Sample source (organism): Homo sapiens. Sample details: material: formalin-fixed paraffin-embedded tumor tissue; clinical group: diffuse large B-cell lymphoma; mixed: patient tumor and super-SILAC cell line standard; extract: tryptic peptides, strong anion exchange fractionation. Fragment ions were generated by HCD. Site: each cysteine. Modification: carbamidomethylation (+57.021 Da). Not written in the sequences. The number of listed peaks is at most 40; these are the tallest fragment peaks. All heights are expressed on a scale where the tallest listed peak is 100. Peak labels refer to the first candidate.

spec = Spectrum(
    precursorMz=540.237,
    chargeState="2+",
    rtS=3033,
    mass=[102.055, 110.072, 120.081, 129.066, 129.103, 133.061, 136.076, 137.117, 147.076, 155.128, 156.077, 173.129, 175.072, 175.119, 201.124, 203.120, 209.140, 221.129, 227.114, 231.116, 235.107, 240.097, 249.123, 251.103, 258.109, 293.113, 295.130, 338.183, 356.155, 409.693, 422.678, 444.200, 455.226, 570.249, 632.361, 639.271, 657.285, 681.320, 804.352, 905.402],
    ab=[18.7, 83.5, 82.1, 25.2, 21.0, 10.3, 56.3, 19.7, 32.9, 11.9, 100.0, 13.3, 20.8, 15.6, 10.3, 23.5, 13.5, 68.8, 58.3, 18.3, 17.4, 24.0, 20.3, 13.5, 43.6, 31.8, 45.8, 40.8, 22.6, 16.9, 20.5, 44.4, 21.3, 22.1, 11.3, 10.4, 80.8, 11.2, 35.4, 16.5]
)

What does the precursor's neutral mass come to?
1078.459 Da, the result of (m/z minus 1.00728) times 2.

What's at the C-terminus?
H = histidine.

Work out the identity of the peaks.
156.077: y1 +H, 227.114: y2 +A, 356.155: y3 +E, 455.226: y4 +V, 570.249: y5 +D, 657.285: y6 +S, 804.352: y7 +F, 905.402: y8 +T, 175.072: b2 +SS, 639.271: y6-H2O, 444.200: y8-H2O++, 258.109: b3-H2O, 147.076: a2, 221.129: int(TF-CO), 235.107: int(FS), 249.123: int(TF), 102.055: Imm-E, 110.072: Imm-H, 120.081: Imm-F

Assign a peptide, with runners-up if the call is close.
1. SSTFSDVEAH (high)

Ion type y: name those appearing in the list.
y1, y2, y3, y4, y5, y6, y7 and y8.

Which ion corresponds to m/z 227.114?
m/z 227.114 is y2: the last 2 residues (AH), charge 1+.

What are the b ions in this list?
b2.

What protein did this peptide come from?
Zinc finger protein 280C (ZNF280C, Q8ND82), residues 422 to 431.